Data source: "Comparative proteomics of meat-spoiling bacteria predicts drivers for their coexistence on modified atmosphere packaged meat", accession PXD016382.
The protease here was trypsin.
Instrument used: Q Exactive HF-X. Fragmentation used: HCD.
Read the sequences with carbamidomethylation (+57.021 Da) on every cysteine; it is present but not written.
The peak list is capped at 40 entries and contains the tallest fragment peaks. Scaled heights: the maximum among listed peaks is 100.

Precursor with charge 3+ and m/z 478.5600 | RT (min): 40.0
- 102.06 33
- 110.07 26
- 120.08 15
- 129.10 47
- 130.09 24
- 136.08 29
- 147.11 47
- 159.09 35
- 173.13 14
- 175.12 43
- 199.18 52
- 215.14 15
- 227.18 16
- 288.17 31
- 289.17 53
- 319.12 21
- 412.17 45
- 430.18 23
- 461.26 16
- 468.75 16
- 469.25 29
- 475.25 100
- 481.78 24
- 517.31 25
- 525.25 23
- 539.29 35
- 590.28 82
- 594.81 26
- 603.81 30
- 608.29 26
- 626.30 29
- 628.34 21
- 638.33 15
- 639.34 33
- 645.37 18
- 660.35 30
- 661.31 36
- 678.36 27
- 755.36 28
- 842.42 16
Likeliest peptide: EYHLTEADWNR (99%)
PTMs: none; Chemical formula: C63H88N18O21; Error: +14.6 ppm; Backbone bonds with an ion: 6 of 10; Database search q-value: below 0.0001; Precursor neutral mass: 1432.658 Da
Peak assignments: 102.06 -> a1 | 110.07 -> imm H | 136.08 -> imm Y | 159.09 -> imm W | 175.12 -> y1 | 215.14 -> int LT | 289.17 -> y2 | 412.17 -> b3-H2O | 430.18 -> b3 | 475.25 -> y3 | 525.25 -> b4-H2O | 590.28 -> y4 | 626.30 -> b5-H2O | 661.31 -> y5